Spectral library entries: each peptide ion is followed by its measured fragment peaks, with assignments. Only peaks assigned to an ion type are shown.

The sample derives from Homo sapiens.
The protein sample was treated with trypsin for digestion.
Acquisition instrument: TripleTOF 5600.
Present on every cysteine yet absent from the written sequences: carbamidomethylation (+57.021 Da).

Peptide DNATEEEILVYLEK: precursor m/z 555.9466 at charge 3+
86.094:69 imm(L/I) / 230.076:16 b2 / 258.141:11 y2-H2O / 276.154:34 y2
384.152:11 b4-H2O / 389.243:11 y3 / 643.223:19 b6-NH3 / 651.373:67 y5
660.244:19 b6 / 764.459:100 y6 / 771.281:40 b7-H2O / 789.285:66 b7
877.535:19 y7
Probability correct: 99%

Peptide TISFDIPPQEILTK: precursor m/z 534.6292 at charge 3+
187.144:45 a2 / 215.137:25 b2 / 350.133:91 internal SFD / 414.740:9 y7²⁺
463.270:75 y8²⁺ / 474.331:9 y4 / 546.267:23 b5-H2O / 564.260:27 b5
603.367:23 y5 / 659.339:15 b6-H2O / 731.431:17 y6 / 810.473:13 y7-H2O
828.485:53 y7 / 925.550:100 y8 / 1153.656:14 y10
Probability correct: 99%